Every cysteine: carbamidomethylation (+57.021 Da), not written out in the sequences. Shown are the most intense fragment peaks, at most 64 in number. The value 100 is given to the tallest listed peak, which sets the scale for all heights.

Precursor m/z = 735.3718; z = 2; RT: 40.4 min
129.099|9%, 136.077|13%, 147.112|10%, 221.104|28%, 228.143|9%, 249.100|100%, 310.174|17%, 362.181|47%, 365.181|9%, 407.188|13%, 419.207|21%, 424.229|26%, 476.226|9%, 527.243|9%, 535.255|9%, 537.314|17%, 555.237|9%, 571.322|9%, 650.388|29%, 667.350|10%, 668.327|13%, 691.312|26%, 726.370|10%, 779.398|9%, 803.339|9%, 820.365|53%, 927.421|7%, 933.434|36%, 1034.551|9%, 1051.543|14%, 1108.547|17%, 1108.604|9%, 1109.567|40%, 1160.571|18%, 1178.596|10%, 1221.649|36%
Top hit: (pyro)-QHLGGSQELLNYK
Chance of being right: 0.99
Modified residues: cyclisation to pyroglutamate on the N-terminus; Molecular formula: C65H100N18O21; Monoisotopic mass: 1468.7310 Da; Error: -1.4 ppm; Share of listed intensity explained: 73%; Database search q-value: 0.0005; Observed mass: 1468.729 Da; Residues the ladder does not order: Q1-H2, S6-Q7, L10-N11
Ions assigned: y1 = 147.112; y2 = 310.174; y4 = 537.314; y5 = 650.388; y9 = 1051.543; y10 = 1108.547; y11 = 1221.649; b2 = 249.100; b3 = 362.181; b4 = 419.207; b5 = 476.226; b7 = 691.312; b8 = 820.365; b9 = 933.434; b11 = 1160.571; y3-NH3 = 407.188; b8-NH3 = 803.339; a2 = 221.104; p-H2O^2 = 726.370; imm Y = 136.077

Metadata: Species in the dataset: Pan troglodytes and Pongo pygmaeus. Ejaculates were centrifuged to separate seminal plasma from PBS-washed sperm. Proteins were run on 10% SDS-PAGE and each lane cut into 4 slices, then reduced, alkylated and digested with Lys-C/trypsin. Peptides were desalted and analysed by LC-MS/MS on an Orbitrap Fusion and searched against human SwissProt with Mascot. Enzymatic digestion was performed using trypsin. Spectra were acquired on Orbitrap Fusion.